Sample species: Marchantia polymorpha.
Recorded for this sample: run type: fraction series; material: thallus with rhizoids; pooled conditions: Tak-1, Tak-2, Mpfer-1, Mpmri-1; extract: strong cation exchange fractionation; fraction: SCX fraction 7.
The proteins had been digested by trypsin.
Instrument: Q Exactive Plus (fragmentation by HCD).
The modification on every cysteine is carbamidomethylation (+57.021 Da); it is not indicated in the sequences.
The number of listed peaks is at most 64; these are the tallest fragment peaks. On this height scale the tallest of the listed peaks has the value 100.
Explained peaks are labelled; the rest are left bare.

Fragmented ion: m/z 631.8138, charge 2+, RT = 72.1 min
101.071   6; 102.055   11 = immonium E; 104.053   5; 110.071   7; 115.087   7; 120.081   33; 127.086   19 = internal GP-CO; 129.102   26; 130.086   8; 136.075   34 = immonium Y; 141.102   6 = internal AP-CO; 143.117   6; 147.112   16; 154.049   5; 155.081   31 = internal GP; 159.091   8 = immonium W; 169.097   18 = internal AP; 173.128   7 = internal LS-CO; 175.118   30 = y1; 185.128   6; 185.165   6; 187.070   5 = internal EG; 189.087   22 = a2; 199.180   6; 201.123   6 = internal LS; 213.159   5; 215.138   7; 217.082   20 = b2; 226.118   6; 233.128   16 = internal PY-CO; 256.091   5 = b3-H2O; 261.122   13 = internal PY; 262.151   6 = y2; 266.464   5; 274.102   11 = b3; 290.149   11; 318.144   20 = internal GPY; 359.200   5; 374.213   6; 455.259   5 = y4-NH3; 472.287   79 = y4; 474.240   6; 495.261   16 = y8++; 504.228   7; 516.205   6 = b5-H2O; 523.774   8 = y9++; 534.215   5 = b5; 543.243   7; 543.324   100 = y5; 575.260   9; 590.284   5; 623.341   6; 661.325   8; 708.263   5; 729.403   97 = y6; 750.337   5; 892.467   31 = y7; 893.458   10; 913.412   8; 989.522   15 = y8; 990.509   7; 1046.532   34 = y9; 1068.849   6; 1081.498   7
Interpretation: SEGPYWAPLSR (confidence 99%)
Molecular formula: C58H83N15O17
Share of listed intensity explained: 71%
Observed mass: 1261.613 Da